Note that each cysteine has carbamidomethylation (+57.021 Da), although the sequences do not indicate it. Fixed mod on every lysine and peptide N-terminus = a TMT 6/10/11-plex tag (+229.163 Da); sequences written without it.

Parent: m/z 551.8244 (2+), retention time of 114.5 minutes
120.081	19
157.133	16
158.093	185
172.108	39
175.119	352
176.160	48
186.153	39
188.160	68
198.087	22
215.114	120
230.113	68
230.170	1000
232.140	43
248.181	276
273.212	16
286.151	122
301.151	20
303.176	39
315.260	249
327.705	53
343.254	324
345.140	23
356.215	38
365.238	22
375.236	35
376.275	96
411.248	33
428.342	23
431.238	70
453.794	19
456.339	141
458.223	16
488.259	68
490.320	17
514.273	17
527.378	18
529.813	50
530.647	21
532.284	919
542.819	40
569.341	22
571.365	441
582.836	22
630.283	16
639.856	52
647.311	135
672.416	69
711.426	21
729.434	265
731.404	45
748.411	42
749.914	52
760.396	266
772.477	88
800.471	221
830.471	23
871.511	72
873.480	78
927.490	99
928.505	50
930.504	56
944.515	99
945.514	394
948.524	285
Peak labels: y1 (175.119) | y2 (232.140) | y3 (303.176) | y5 (431.238) | y6 (532.284) | y7 (647.311) | y8 (760.396) | b1 (343.254) | b2 (456.339) | b3 (571.365) | b4 (672.416) | b5 (729.434) | b6 (800.471) | b7 (871.511) | y1-NH3 (158.093) | y2-NH3 (215.114) | y3-NH3 (286.151) | y6-H2O (514.273) | y7-NH3 (630.283) | b5-H2O (711.426) | a1 (315.260) | a2 (428.342) | a6 (772.477) | prec-H2O++ (542.819) | int. TGA (230.113) | int. TGAA (301.151) | int. DTGA (345.140) | cleaved tag (230.170)
Hits:
1) ILDTGAAGR - 99%
Elemental formula: C44[13C]4H84N13[15N]O15 | Monoisotopic mass: 1101.6345 Da | Error: -0.2 ppm | Matched intensity: 69% | Cleavages seen: 8 of 8 | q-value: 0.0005 | Source protein: Protein disulfide-isomerase A6 (PDIA6, Q15084) | Protein positions: 305-313 | Species: Homo sapiens | Measured neutral mass: 1101.634 Da | Termini: one end was not made by the enzyme | Order not fixed by the main ion series: none

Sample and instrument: organism=Homo sapiens. Experimental condition: material: lung tissue; clinical group: never-smoker lung adenocarcinoma without EGFR or ALK alteration; extract: tryptic peptides, high-pH reversed-phase fraction, global proteome; fraction: 22. The proteins were cleaved with trypsin. Mass spectrometer Q Exactive, fragmentation HCD.